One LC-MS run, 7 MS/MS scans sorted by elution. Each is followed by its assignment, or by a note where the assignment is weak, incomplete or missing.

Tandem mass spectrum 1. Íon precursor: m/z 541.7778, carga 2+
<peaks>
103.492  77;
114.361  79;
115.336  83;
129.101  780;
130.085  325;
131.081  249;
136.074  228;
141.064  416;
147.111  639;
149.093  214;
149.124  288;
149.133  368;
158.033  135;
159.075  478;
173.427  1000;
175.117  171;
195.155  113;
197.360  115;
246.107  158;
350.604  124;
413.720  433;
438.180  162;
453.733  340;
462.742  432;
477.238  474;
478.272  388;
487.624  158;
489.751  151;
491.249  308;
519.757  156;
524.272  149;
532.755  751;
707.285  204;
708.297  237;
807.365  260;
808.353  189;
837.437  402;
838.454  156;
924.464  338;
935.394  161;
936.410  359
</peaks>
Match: TGSGYNDLKK
Reliability: probable, 85%
Chemical formula: C46H75N13O17
Share of listed intensity explained: 42%
Bond coverage: 4 of 9
Measured neutral mass: 1081.541 Da
Fragment matches:
- y1-H2O, 129.10
- y1-NH3, 130.09
- a2, 131.08
- immonium Y, 136.07
- b2-H2O, 141.06
- y1, 147.11
- b2, 159.08
- b3, 246.11
- y8-H2O^2, 453.73
- y8^2, 462.74
- y9^2, 491.25
- y7, 837.44
- y8, 924.46

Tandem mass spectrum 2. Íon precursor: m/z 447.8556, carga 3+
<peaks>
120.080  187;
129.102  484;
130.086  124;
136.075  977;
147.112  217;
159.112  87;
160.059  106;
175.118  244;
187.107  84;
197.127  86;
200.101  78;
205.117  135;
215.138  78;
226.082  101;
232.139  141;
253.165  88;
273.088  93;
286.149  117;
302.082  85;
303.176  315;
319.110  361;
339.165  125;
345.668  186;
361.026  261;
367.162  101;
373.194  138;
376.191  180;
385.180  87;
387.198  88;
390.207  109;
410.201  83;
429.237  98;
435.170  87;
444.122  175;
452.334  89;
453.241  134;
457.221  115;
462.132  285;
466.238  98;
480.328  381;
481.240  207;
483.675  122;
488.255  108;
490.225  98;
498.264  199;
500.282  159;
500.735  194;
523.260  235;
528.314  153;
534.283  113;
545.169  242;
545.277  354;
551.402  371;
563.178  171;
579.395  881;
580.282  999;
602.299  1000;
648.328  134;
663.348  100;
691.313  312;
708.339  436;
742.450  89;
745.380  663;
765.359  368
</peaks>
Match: unknown
Measured neutral mass: 1340.545 Da

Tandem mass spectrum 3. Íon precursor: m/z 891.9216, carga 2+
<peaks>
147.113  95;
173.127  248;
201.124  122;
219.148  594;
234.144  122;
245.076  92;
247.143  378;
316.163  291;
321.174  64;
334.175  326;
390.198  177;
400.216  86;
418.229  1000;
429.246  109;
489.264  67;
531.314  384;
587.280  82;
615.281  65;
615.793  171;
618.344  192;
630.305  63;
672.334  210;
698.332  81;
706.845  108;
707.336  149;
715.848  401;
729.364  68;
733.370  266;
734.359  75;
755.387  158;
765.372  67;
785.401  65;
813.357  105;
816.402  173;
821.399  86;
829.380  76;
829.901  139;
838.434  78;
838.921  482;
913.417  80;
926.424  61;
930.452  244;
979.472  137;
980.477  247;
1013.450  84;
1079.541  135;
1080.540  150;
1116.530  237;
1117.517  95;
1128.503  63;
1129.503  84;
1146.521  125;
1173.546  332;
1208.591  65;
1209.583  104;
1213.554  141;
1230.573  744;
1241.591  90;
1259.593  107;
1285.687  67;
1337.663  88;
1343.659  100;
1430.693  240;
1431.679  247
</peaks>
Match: unknown
Measured neutral mass: 1781.829 Da

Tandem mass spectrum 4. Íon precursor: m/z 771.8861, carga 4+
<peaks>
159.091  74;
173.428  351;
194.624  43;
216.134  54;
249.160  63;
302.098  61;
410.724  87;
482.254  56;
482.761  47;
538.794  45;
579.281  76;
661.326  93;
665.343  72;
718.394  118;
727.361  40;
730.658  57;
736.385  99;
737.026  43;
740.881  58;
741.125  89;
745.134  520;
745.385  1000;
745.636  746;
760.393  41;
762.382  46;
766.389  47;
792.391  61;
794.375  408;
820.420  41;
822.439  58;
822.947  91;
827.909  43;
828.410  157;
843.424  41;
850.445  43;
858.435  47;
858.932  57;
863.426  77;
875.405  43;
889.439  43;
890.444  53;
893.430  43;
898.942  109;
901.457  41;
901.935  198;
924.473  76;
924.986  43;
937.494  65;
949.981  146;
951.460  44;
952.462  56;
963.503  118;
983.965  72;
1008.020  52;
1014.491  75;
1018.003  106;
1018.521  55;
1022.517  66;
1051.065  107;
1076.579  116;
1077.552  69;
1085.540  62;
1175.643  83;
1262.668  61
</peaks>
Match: unassigned
Measured neutral mass: 3083.515 Da

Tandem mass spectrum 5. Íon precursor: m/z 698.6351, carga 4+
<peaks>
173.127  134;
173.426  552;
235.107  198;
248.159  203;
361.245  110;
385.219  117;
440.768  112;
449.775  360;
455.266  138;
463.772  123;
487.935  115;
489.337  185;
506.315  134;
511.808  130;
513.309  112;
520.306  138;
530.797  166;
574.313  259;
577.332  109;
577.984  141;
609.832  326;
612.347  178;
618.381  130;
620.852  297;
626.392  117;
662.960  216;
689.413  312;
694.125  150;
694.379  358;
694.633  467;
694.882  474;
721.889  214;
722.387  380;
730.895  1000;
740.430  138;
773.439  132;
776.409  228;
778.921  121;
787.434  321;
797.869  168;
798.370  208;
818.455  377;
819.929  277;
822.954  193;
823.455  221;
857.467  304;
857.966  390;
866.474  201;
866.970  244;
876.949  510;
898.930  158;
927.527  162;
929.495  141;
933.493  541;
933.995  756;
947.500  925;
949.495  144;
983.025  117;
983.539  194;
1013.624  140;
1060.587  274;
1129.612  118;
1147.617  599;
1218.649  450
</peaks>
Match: no peptide assigned
Measured neutral mass: 2790.511 Da

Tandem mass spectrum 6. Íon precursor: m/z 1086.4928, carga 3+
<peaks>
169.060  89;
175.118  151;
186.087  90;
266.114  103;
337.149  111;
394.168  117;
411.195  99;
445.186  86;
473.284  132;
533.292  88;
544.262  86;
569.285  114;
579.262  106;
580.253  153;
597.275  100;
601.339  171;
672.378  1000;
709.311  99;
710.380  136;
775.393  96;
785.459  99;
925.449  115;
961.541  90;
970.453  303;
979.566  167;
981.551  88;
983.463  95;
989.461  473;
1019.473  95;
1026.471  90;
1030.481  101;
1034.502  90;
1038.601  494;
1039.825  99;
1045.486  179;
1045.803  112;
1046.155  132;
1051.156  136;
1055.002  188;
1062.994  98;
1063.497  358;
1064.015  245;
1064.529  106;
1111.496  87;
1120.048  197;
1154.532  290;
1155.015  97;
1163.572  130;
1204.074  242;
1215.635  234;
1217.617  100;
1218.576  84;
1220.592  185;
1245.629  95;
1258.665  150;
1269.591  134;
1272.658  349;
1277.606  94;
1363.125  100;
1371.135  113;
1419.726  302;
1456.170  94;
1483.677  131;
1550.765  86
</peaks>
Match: not identified
Measured neutral mass: 3256.457 Da

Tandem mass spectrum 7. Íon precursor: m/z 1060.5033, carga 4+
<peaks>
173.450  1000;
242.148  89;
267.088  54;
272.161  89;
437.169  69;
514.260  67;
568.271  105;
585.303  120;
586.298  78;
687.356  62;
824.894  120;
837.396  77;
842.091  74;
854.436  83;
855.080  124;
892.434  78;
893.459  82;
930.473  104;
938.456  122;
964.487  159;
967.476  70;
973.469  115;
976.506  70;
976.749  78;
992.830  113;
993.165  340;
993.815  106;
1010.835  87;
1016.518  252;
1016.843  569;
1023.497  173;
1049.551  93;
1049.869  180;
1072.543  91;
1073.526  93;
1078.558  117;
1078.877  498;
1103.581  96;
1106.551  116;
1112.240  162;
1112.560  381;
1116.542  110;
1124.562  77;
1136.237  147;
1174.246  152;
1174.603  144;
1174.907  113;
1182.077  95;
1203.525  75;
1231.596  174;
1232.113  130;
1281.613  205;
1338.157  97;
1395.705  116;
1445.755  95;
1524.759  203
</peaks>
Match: unidentified
Measured neutral mass: 4237.984 Da

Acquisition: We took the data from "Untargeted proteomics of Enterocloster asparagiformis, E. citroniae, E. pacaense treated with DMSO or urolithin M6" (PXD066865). Sample details: material: cell lysate; treatment: vehicle (DMSO); time: 4 h. Protein cleavage by trypsin. The experiment used Orbitrap Fusion as its mass spectrometer.